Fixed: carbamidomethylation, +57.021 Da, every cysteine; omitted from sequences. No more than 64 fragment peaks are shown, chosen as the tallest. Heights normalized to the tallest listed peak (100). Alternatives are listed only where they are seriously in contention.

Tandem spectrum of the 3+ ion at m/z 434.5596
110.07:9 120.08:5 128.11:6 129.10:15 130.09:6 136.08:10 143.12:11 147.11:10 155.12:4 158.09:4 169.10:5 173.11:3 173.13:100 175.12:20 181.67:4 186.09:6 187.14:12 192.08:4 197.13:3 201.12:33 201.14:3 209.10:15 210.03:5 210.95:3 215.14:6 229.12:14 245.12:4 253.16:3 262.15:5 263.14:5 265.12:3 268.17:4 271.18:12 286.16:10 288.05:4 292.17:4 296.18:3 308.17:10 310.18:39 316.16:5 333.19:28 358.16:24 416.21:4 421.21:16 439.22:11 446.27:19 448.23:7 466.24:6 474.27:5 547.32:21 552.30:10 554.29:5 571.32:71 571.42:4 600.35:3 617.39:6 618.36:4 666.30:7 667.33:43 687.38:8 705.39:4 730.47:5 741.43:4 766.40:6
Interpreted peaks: [(175.12, "y1 +R"), (262.15, "y2 +S"), (333.19, "y3 +A"), (446.27, "y4 +L"), (547.32, "y5 +T"), (618.36, "y6 +A"), (705.39, "y7 +S"), (209.10, "b2 +AH"), (308.17, "b3 +V"), (466.24, "b5 +GT"), (158.09, "y1-NH3"), (245.12, "y2-NH3"), (600.35, "y6-H2O"), (687.38, "y7-H2O"), (448.23, "b5-H2O"), (666.30, "b7-H2O"), (110.07, "immonium H")]
Proposed sequence: AHVGTMSATLASR
Conf.: 99%
Modified residues: none; Theoretical neutral mass: 1300.6558 Da; Mass error: +0.9 ppm; Bonds covered: 10 of 12; From protein: ATP synthase subunit b (atpF, P9WPV5); Position in protein: 146-158; Measured neutral mass: 1300.657 Da
Probable second peptide in the scan: TVDIEYK (2+, m/z 434.23): y1 147.11, b2 201.12, y2 310.18, y3 439.22, y4 552.30, y5 667.33, y6 766.40

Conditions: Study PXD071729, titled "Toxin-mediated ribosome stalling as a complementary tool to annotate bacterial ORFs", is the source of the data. The sample was taken from Mycobacterium tuberculosis H37Rv. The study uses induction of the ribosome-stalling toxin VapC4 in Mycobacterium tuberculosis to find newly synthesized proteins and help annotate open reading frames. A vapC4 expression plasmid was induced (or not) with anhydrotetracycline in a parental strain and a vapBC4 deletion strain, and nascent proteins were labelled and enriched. The peptides come from proteins digested with trypsin. Instrument | Orbitrap Eclipse.